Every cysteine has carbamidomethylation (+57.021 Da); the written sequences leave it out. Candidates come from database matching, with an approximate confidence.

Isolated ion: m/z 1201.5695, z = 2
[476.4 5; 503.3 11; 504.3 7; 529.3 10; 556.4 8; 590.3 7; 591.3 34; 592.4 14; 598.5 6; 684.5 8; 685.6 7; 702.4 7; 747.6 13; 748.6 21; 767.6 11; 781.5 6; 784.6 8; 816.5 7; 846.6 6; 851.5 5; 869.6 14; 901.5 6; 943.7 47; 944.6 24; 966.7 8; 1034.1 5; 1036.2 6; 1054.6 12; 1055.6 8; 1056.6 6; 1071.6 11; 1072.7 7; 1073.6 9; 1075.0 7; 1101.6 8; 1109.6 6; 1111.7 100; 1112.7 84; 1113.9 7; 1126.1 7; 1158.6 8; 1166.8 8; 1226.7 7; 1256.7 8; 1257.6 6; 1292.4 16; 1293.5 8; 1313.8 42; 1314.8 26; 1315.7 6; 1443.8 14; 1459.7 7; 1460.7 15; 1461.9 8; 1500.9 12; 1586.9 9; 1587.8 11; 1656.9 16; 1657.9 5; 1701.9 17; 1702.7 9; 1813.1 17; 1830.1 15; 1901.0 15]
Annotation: 503.3 b5, 591.3 y5, 592.4 y5 iso1, 684.5 b7-H2O, 702.4 b7, 747.6 y7, 816.5 b8, 846.6 y8, 943.7 y9, 944.6 y9 iso1, 1071.6 b10-H2O, 1111.7 y11, 1112.7 y11 iso1, 1158.6 b11-H2O, 1226.7 y12, 1313.8 y13, 1314.8 y13 iso1, 1459.7 b14, 1586.9 y15, 1587.8 y15 iso1
Best match: SNSTLAQNSWSDPAPVGVSWGNK, probability 99%
Modifications: none; Elemental formula: C104H156N30O36; Theoretical neutral mass: 2401.1299 Da; Precursor mass error: -2.2 ppm; Explained intensity: 54%; Backbone bonds with an ion: 10 of 22; Organism: Drosophila melanogaster; Observed mass: 2401.124 Da; Stretches of unproven order: S1-L5, A6-Q7, S9-W10, P13-A14, G17-V18, S19-K23

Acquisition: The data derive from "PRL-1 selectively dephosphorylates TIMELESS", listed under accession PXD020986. Sample from Drosophila melanogaster. The sample: strain: S2; material: cells, immunoprecipitated gel band. Proteins were proteolysed with trypsin. For these measurements the instrument was LTQ Orbitrap Elite and fragmentation was done by CID. Fragments were measured at unit resolution, so match them within 0.5 m/z.